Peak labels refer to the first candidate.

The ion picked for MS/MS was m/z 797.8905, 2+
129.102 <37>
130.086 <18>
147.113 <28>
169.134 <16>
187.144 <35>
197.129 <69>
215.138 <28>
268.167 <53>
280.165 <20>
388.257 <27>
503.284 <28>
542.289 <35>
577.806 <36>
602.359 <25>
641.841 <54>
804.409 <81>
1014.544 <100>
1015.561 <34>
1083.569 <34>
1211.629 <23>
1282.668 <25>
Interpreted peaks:
147.11 y1 +K
388.26 y3 +LQ
503.28 y4 +D
602.36 y5 +V
804.41 y7 +SD
1014.54 y9 +PI
215.14 b2 +LT
129.10 y1-H2O
130.09 y1-NH3
1083.57 y10-H3PO4
542.29 y10-H3PO4++
577.81 y11-H3PO4++
1211.63 y12-H3PO4
1282.67 y13-H3PO4
641.84 y13-H3PO4++
197.13 b2-H2O
268.17 b3-H2O
187.14 a2
Shortlist:
1. LTAGAS[Phospho]PISDVDLQK, 99%
PTMs: phosphorylation on S6
Formula: C65H112N17O27P
Error: +0.8 ppm
Intensity explained: 91%
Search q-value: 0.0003
From protein: Uncharacterized protein F07F6.4 (F07F6.4, Q09531)
Protein's organism: Caenorhabditis elegans
Order not shown by the fragments: L1-T2, A3-S6, P7-I8, S9-D10, L13-Q14

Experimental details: Material from Caenorhabditis elegans was analysed. Conditions of this sample: material: whole animals, neuronal proteins labelled by TurboID; genotype: pan-neuronal pkc-1(A160E) gain of function; pan-neuronal TurboID; time: young adult; extract: streptavidin-enriched proteins, phosphopeptides. Digestion of the proteins employed trypsin. Precursors were fragmented using HCD; instrument: Q Exactive HF.